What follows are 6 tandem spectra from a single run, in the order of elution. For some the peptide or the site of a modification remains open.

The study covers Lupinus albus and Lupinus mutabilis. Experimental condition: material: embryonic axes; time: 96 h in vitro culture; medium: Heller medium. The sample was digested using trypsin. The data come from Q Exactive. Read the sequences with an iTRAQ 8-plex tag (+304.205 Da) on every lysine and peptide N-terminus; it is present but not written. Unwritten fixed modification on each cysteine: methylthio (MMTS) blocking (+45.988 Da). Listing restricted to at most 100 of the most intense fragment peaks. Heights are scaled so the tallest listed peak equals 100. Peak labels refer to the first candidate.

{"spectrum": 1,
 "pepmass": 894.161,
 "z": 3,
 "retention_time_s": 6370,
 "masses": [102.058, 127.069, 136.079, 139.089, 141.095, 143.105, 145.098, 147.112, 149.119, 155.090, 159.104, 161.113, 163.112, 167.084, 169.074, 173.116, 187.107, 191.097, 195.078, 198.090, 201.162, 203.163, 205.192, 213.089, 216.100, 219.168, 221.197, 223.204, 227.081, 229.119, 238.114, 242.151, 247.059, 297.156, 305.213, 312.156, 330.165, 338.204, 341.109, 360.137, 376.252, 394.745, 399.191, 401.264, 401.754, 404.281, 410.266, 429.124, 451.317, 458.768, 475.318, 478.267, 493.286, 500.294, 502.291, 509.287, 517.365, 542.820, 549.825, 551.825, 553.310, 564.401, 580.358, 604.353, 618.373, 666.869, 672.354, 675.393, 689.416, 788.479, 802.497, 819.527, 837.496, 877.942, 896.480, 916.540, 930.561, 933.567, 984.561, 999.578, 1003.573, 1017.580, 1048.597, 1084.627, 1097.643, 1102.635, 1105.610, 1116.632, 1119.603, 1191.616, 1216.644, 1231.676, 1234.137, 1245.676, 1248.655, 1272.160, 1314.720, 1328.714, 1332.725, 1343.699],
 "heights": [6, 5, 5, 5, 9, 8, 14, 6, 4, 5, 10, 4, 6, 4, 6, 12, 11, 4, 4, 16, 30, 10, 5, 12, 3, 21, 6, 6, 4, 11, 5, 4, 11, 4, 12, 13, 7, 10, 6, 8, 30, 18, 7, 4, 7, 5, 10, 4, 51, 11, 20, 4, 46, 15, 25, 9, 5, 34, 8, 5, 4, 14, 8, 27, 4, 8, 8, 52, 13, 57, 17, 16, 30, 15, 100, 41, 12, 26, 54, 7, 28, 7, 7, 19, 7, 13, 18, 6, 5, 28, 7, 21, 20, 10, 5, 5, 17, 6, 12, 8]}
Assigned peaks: 451.317 -> y_1, 564.401 -> y_2, 819.527 -> y_5, 410.266 -> y_5++, 933.567 -> y_7, 1048.597 -> y_8, 1105.610 -> y_9, 553.310 -> y_9++, 376.252 -> b_1, 475.318 -> b_2, 604.353 -> b_3, 675.393 -> b_4, 788.479 -> b_5, 916.540 -> b_6, 1003.573 -> b_7, 1102.635 -> b_8, 1231.676 -> b_9, 802.497 -> y_5-NH3, 401.264 -> y_5-H2O++, 401.754 -> y_5-NH3++, 458.768 -> y_7-NH3++, 1216.644 -> y_10-H2O, 1084.627 -> b_8-H2O, 1328.714 -> b_10-NH3, 305.213 -> tag ion
Proposed sequence: AVEAIQSVENVEGN[Deamidated]GGPGTIK picked at isotope +2, 90%
Molecular formula: C101[13C]14H192N30[15N]2O40 | Monoisotopic mass: 2677.4384 Da | Share of listed intensity explained: 37% | Order not shown by the fragments: N10-E12, P17-T19

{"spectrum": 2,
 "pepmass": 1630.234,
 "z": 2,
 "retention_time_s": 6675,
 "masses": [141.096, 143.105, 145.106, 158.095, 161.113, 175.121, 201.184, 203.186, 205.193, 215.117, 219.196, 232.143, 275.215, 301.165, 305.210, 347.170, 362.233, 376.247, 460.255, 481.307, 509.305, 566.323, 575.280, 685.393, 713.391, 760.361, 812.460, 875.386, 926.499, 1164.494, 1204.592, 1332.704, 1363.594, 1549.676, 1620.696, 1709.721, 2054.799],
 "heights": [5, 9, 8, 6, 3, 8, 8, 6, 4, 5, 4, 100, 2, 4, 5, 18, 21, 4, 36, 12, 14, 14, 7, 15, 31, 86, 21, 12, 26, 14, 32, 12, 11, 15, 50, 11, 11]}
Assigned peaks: 175.121 -> y_1, 232.143 -> y_2, 347.170 -> y_3, 460.255 -> y_4, 575.280 -> y_5, 760.361 -> y_7, 875.386 -> y_8, 1709.721 -> y_17, 362.233 -> b_1, 509.305 -> b_2, 566.323 -> b_3, 713.391 -> b_4, 812.460 -> b_5, 926.499 -> b_6, 1204.592 -> b_8, 158.095 -> y_1-NH3, 215.117 -> y_2-NH3, 1549.676 -> y_15-H2O, 481.307 -> a_2, 1620.696 -> precursor-H2O++
Proposed sequence: GFGFVNYDSEEAASTAQSAM[Oxidation]DGQDLN[Deamidated]GR picked at isotope +1, 90%
Molecular formula: C129[13C]7H204N37[15N]O53S | Monoisotopic mass: 3257.4362 Da | Share of listed intensity explained: 81% | Order not shown by the fragments: Y7-D8, S9-E11, A12-M20, G22-Q23

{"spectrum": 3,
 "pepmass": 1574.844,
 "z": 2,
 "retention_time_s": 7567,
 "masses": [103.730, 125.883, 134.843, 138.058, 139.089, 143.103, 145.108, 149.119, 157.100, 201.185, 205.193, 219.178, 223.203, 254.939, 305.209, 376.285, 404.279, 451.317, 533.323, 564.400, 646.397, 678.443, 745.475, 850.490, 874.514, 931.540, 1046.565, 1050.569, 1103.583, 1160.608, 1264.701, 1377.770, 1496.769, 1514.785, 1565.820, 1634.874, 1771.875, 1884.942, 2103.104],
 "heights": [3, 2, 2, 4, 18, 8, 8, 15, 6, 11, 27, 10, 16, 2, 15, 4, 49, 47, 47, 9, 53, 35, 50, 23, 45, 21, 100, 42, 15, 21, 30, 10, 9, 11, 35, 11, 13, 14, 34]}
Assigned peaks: 451.317 -> y_1, 564.400 -> y_2, 678.443 -> y_3, 850.490 -> y_5, 1050.569 -> y_7, 1264.701 -> y_9, 1634.874 -> y_12, 404.279 -> b_1, 533.323 -> b_2, 1514.785 -> b_13, 376.285 -> a_1, 1565.820 -> precursor-H2O++, 305.209 -> tag ion
Proposed sequence: VEVVEGN[Deamidated]GGPGTIQQ[Deamidated]ITIAEGDNIK, 40%; or VEVVEGN[Deamidated]GGPGTIQ[Deamidated]QITIAEGDNIK, 35%; or anything else, 25%

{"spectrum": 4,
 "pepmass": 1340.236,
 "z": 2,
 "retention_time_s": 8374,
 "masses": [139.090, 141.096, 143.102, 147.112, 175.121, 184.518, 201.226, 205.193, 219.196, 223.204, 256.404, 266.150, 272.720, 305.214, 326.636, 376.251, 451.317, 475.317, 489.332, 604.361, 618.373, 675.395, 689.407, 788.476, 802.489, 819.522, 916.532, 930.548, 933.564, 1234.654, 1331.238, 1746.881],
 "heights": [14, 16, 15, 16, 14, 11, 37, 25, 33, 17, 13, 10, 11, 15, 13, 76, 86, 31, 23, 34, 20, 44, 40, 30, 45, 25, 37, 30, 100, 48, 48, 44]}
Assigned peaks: 451.317 -> y_1, 819.522 -> y_5, 933.564 -> y_7, 1234.654 -> y_10, 376.251 -> b_1, 475.317 -> b_2, 604.361 -> b_3, 675.395 -> b_4, 788.476 -> b_5, 916.532 -> b_6, 802.489 -> y_5-NH3, 305.214 -> tag ion
Proposed sequence: AVEAIQSVENVEGN[Deamidated]GGPGTIK picked at isotope +1, 85%; or anything else, 15%
Molecular formula: C101[13C]14H192N30[15N]2O40 | Monoisotopic mass: 2677.4384 Da | Share of listed intensity explained: 56% | Order not shown by the fragments: S7-V11, E12-N14, P17-I20

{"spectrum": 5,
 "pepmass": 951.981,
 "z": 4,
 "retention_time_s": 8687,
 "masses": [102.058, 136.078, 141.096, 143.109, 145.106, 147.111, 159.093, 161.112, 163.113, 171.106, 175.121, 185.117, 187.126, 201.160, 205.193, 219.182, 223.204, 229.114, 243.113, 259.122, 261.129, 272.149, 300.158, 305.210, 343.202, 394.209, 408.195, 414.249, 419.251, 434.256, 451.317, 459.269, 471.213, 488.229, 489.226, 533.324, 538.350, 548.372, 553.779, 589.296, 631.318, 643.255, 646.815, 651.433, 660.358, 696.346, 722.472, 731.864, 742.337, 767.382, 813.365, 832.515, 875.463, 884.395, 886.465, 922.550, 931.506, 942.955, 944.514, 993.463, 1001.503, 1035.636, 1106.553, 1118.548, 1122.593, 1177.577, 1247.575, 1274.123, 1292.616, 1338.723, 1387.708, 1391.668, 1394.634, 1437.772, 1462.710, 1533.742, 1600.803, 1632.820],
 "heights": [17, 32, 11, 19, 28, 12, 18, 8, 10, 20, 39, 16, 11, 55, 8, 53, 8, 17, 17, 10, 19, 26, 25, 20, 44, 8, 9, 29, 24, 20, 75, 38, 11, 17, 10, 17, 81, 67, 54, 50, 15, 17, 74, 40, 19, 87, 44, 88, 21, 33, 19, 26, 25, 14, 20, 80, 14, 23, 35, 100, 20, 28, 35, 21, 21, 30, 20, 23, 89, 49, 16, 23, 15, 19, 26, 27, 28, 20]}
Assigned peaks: 451.317 -> y_1, 538.350 -> y_2, 651.433 -> y_3, 722.472 -> y_4, 922.550 -> y_6, 1035.636 -> y_7, 1338.723 -> y_10, 1437.772 -> y_11, 434.256 -> b_1, 533.324 -> b_2, 993.463 -> b_6, 1106.553 -> b_7, 1177.577 -> b_8, 1292.616 -> b_9, 1391.668 -> b_10, 1462.710 -> b_11, 1533.742 -> b_12, 1632.820 -> b_13, 136.078 -> imm. Y, 305.210 -> tag ion
Proposed sequence: EVEDSELADVAAVSAGNNYEVGN[Deamidated]MIAEALSK, 70%; or EVEDSELADVAAVSAGNNYEVGNMIAEALSK picked at isotope +1, 10%; or EVEDSELADVAAVSAGN[Deamidated]NYEVGNMIAEALSK, 5%; or EVEDSELADVAAVSAGNN[Deamidated]YEVGNMIAEALSK, 5%

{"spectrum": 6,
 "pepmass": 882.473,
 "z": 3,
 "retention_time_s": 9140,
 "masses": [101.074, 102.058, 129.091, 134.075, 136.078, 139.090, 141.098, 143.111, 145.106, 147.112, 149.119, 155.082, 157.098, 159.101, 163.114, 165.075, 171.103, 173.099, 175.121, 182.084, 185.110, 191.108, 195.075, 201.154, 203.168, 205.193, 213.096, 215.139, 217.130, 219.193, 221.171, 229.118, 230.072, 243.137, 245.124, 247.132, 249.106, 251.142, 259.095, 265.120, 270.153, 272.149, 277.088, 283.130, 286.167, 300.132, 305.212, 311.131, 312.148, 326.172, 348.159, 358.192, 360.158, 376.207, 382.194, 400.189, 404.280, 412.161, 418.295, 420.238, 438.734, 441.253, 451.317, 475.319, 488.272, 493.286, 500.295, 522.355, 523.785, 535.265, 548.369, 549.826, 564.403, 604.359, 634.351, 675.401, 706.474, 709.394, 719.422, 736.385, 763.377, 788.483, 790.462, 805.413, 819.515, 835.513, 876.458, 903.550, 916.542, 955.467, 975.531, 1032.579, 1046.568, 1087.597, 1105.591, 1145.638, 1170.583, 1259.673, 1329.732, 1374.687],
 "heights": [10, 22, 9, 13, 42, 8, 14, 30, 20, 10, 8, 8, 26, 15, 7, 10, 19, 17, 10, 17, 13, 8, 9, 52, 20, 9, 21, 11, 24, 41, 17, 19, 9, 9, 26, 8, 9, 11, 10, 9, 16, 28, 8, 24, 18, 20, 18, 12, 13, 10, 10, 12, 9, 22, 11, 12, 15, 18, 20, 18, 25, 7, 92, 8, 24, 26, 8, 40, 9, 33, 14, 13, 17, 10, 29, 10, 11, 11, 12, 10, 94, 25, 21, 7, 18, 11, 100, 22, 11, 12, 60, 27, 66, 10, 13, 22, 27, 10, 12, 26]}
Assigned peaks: 451.317 -> y_1, 522.355 -> y_2, 706.474 -> y_4, 835.513 -> y_5, 418.295 -> b_1, 719.422 -> b_4, 790.462 -> b_5, 903.550 -> b_6, 1032.579 -> b_7, 876.458 -> precursor-NH3+++, 305.212 -> tag ion
Proposed sequence: ITAEALELDGCTLEEALAK picked at isotope +1, 99%
Molecular formula: C100[13C]14H194N26[15N]2O38S2 | Monoisotopic mass: 2643.3961 Da | Share of listed intensity explained: 19% | Order not shown by the fragments: T2-E4, L8-E14, A16-L17